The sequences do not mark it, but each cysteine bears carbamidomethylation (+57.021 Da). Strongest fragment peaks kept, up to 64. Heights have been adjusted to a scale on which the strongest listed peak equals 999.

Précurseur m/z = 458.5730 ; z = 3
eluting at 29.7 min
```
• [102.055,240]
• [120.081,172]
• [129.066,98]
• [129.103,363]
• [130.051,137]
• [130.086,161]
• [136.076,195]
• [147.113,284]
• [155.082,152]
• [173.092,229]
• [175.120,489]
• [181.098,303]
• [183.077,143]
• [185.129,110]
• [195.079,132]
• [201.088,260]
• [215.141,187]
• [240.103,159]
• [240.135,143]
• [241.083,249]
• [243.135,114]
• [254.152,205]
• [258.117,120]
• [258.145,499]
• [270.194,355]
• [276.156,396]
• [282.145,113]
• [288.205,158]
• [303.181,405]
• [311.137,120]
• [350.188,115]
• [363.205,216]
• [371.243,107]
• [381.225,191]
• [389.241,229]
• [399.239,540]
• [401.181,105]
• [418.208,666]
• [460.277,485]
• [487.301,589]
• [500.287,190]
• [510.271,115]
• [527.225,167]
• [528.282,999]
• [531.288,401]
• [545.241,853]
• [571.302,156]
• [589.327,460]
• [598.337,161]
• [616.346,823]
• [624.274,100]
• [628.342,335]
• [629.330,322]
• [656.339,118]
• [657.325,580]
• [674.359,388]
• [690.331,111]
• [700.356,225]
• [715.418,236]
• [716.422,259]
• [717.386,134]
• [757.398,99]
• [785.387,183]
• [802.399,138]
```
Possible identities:
1. RLEEEQEALEK [confident, 99%]
Modifications: none | Mass error: +10.0 ppm
Explained peaks: {"b4": 528.282, "b5": 657.325, "b3": 399.239, "y2-H2O": 258.145, "y4": 460.277, "y5": 589.327, "y2": 276.156, "y1-H2O": 129.103, "b2": 270.194, "a5": 629.330, "y1": 147.113, "imm E": 102.055, "y3": 389.241, "y6-NH3": 700.356, "b3-H2O": 381.225, "a4": 500.287, "b6": 785.387, "y1-NH3": 130.086, "y5-H2O": 571.302, "y6": 717.386, "y6-H2O^2+": 350.188, "b4-H2O": 510.271, "a3": 371.243}

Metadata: Digested with trypsin. Mass spectrometer Orbitrap Fusion Lumos, fragmentation HCD.